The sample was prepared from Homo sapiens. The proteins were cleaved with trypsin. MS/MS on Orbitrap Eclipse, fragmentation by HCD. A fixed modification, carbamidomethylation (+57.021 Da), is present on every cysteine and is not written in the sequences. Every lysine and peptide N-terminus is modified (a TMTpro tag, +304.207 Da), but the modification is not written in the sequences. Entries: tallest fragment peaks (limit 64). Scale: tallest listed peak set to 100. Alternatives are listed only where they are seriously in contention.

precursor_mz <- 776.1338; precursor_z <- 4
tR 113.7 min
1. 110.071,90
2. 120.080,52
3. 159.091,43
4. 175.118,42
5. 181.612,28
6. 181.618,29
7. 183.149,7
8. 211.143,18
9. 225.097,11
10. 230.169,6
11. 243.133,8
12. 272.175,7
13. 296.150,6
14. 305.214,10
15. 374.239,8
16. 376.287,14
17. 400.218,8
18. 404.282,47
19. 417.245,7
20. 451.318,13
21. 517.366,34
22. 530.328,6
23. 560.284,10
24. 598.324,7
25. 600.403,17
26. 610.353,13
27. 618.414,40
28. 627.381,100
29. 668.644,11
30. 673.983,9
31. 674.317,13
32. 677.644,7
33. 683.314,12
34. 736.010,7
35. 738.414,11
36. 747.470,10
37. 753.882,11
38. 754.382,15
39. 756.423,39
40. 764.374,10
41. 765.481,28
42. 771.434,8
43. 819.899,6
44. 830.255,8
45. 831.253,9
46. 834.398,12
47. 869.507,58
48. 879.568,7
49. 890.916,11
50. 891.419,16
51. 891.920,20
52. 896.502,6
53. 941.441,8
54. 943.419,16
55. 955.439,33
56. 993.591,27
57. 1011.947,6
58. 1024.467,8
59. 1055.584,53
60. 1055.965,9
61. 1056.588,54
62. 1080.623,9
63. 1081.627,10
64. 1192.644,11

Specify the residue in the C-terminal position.
Arginine, i.e. R.

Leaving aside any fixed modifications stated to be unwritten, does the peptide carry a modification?
No, none.

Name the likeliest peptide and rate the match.
VLTFLDSHCECNEHWLEPLLER (99%)

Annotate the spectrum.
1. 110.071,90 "imm H"
2. 120.080,52 "imm F"
3. 159.091,43 "imm W"
4. 175.118,42 "y1"
5. 181.612,28 "?"
6. 181.618,29 "?"
7. 183.149,7 "int. PL-CO"
8. 211.143,18 "int. PL"
9. 225.097,11 "int. SH"
10. 230.169,6 "?"
11. 243.133,8 "int. LE"
12. 272.175,7 "?"
13. 296.150,6 "?"
14. 305.214,10 "whole tag"
15. 374.239,8 "?"
16. 376.287,14 "a1"
17. 400.218,8 "y3-NH3"
18. 404.282,47 "b1"
19. 417.245,7 "y3"
20. 451.318,13 "?"
21. 517.366,34 "b2"
22. 530.328,6 "y4"
23. 560.284,10 "?"
24. 598.324,7 "?"
25. 600.403,17 "b3-H2O"
26. 610.353,13 "y5-NH3"
27. 618.414,40 "b3"
28. 627.381,100 "y5"
29. 668.644,11 "?"
30. 673.983,9 "?"
31. 674.317,13 "?"
32. 677.644,7 "?"
33. 683.314,12 "?"
34. 736.010,7 "?"
35. 738.414,11 "y6-H2O"
36. 747.470,10 "b4-H2O"
37. 753.882,11 "b10^2"
38. 754.382,15 "b10^2 13C"
39. 756.423,39 "y6"
40. 764.374,10 "?"
41. 765.481,28 "b4"
42. 771.434,8 "?"
43. 819.899,6 "?"
44. 830.255,8 "?"
45. 831.253,9 "?"
46. 834.398,12 "?"
47. 869.507,58 "y7"
48. 879.568,7 "?"
49. 890.916,11 "b12^2"
50. 891.419,16 "b12^2 13C"
51. 891.920,20 "b12^2 13C2"
52. 896.502,6 "?"
53. 941.441,8 "?"
54. 943.419,16 "?"
55. 955.439,33 "b13^2"
56. 993.591,27 "b6"
57. 1011.947,6 "?"
58. 1024.467,8 "?"
59. 1055.584,53 "y8"
60. 1055.965,9 "?"
61. 1056.588,54 "y8 13C"
62. 1080.623,9 "b7"
63. 1081.627,10 "b7 13C"
64. 1192.644,11 "y9"

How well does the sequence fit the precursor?
The calculated m/z is 776.1341, so the error is -0.3 ppm.

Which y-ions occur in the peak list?
y1, y3, y4, y5, y6, y7, y8 and y9.

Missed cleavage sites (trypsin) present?
Count: 0.